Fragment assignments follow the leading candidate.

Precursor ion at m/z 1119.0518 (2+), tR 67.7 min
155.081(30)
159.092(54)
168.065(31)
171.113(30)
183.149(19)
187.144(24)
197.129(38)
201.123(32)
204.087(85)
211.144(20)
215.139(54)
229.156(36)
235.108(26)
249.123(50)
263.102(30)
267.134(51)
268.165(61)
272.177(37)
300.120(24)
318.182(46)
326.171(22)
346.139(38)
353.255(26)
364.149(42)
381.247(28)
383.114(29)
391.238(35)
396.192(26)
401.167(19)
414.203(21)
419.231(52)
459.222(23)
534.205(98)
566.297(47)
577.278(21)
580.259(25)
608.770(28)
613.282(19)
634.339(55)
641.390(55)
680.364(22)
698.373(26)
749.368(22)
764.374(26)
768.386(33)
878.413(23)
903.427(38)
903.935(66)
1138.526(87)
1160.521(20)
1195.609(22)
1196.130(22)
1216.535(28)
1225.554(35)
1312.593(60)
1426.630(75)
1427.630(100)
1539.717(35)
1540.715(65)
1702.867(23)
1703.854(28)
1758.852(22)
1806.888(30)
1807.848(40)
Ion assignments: 159.092 [immonium W], 187.144 [a2], 197.129 [b2-H2O], 215.139 [b2], 268.165 [PGL internal], 326.171 [b3-H2O], 381.247 [PGLI internal], 391.238 [y3], 613.282 [y10^2+], 634.339 [y5], 680.364 [b7-H2O], 698.373 [b7], 749.368 [y6], 878.413 [y7], 903.935 [y16^2+], 1138.526 [y9], 1225.554 [y10], 1312.593 [y11], 1426.630 [y12], 1427.630 [y12 isotope], 1539.717 [y13], 1540.715 [y13 isotope], 1806.888 [y16]
Putative peptide: LTESPGLINSSPYEDGWMIK (probable)
Formula: C100H153N23O33S
Calculated mass: 2236.0722 Da
Explained intensity: 43%
Backbone bonds with an ion: 11 of 19

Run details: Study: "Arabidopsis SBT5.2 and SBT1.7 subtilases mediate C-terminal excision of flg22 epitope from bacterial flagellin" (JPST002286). Conditions of this sample: organism: Arabidopsis thaliana; strain: Columbia; material: leaf apoplastic fluid; genotype: wild type; extract: Lys-C/trypsin digest. Enzyme used for proteolysis: trypsin. Peptides were fragmented with HCD and the spectra were recorded on Q Exactive.